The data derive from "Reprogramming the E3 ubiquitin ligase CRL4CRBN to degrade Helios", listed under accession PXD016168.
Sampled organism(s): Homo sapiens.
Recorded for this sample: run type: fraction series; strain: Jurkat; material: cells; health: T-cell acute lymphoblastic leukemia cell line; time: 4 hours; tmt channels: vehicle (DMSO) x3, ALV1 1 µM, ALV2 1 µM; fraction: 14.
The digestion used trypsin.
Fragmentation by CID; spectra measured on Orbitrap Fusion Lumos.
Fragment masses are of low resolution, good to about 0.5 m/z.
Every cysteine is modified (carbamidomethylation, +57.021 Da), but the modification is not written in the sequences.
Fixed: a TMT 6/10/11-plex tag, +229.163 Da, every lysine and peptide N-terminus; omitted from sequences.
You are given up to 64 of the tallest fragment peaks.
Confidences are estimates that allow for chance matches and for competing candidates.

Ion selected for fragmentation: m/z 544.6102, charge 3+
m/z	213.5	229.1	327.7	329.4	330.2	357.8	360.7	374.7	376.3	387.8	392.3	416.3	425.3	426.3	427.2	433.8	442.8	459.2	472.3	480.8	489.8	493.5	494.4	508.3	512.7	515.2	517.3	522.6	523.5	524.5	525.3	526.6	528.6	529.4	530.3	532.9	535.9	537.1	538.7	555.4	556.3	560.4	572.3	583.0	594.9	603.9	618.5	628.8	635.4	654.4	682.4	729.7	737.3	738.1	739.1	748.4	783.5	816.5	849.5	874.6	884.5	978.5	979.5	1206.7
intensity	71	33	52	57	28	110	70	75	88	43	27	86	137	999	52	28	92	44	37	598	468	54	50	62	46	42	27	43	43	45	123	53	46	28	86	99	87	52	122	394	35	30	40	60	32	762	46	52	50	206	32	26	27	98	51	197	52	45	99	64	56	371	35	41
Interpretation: EM[Oxidation]EITEVEPPGR (0.99)
Theoretical neutral mass: 1630.8075 Da | Error: +0.8 ppm | Share of listed intensity explained: 69% | Bonds covered: 6 of 11 | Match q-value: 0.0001 | From protein: Bromodomain-containing protein 7 (BRD7, Q9NPI1) | Location: 498-509
Labelled peaks:
| m/z | ion |
|---|---|
| 426.3 | y4 |
| 555.4 | y5 |
| 654.4 | y6 |
| 327.7 | y6++ |
| 783.5 | y7 |
| 392.3 | y7++ |
| 884.5 | y8 |
| 442.8 | y8++ |
| 635.4 | b3 |
| 748.4 | b4 |
| 849.5 | b5 |
| 425.3 | b5++ |
| 978.5 | b6 |
| 489.8 | b6++ |
| 1206.7 | b8 |
| 603.9 | b8++ |
| 480.8 | b6-H2O++ |
| 530.3 | b7-H2O++ |
| 594.9 | b8-H2O++ |
| 538.7 | p-H2O+++ |
| 427.2 | y4 iso1 |
| 556.3 | y5 iso1 |
| 979.5 | b6 iso1 |